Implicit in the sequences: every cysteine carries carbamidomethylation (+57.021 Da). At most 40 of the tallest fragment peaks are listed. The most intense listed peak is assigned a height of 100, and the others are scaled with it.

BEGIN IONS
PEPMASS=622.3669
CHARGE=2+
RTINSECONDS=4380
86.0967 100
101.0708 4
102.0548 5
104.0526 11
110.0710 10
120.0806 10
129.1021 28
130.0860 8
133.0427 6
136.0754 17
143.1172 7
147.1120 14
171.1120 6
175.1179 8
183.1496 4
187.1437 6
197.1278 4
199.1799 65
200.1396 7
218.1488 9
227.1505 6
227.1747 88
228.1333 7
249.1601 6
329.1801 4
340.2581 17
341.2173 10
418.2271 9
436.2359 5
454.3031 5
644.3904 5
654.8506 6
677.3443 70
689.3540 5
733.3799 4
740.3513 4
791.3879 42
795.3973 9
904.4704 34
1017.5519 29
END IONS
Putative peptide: ILILNPGSTSTK
Chance of being right: 99%
Modified residues: none | Molecular formula: C55H98N14O18 | Monoisotopic mass: 1242.7184 Da | Matched intensity: 77% | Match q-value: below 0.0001 | From protein: Probable butyrate kinase (buk, A0ABN3ZCZ3) | Residues: 8-19 | Residues whose order the peaks leave open: P6-S8, T9-T11
Fragment assignments: 147.1120 is y1, 436.2359 is y4, 677.3443 is y7, 791.3879 is y8, 904.4704 is y9, 1017.5519 is y10, 227.1747 is b2, 340.2581 is b3, 129.1021 is y1-18, 130.0860 is y1-17, 418.2271 is y4-18, 199.1799 is a2, 200.1396 is internal-LN-28, 228.1333 is internal-LN, 341.2173 is internal-ILN, 454.3031 is internal-LILN, 86.0967 is imm L/I

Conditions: Organism(s): Bacillus atrophaeus ATCC 9372. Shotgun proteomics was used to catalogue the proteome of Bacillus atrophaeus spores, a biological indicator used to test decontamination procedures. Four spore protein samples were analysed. The sample: strain: ATCC 9372; material: spores; extract: SDS-PAGE single band, trypsin digest. The protease used was trypsin. The data come from Q Exactive HF.